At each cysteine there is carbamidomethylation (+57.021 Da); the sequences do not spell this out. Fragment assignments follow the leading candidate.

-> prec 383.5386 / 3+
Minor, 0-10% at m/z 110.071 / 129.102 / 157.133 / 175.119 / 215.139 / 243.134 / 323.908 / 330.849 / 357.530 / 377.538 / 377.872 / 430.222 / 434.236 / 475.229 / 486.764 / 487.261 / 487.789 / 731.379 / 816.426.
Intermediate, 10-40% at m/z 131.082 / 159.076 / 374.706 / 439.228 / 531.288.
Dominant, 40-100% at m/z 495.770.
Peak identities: 131.082 (a2); 159.076 (b2); 175.119 (y1); 215.139 (int(LE-CO)); 243.134 (int(LE)); 330.849 (y9+++); 374.706 (y7++); 377.538 (prec-H2O+++); 377.872 (prec-H2O+++ M+1); 430.222 (y8-H2O++); 434.236 (y4); 439.228 (y8++); 486.764 (y9-H2O++); 487.261 (y9-NH3++); 495.770 (y9++); 531.288 (y10++); 731.379 (y7-NH3)
Possible peptides:
1. SALESARSTAR (99%)
Mods: none
Formula: C45H81N17O18
Intensity explained: 95%
Precursor neutral mass: 1147.594 Da
Order not shown by the fragments: S5-R7, S8-A10

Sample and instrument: These are HCD spectra. The peptides are synthetic standards.